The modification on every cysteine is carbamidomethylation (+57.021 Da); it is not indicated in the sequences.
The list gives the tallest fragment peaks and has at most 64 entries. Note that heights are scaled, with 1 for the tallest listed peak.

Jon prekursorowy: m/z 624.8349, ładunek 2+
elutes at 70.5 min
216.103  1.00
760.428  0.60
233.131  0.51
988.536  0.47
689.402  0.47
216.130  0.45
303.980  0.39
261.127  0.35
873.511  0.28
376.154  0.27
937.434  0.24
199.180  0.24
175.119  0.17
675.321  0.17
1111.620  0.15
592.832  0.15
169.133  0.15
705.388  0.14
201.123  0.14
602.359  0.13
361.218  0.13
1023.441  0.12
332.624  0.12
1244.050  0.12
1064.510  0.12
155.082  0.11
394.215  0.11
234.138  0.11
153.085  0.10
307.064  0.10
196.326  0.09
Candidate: M(+15.99)LDLASLQSVR
Est. probability: 0.99
Matched intensity: 48%; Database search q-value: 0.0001; Taxon: Danio rerio
Assignments: y1 175.119; SL internal 201.123; a2 233.131; b2 261.127; y3 361.218; b3 376.154; precursor-CH4SO^2 592.832; y5 602.359; y6 689.402; y7 760.428; y8 873.511; y9 988.536

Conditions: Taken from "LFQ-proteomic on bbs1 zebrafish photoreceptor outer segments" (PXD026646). Derived from Danio rerio. Sample details: material: photoreceptor outer segments (retina); genotype: bbs1 knockout; time: adult, 5 months; extract: sucrose gradient enriched outer segments. Protein digestion was performed with trypsin. MS/MS on Q Exactive HF, fragmentation by HCD.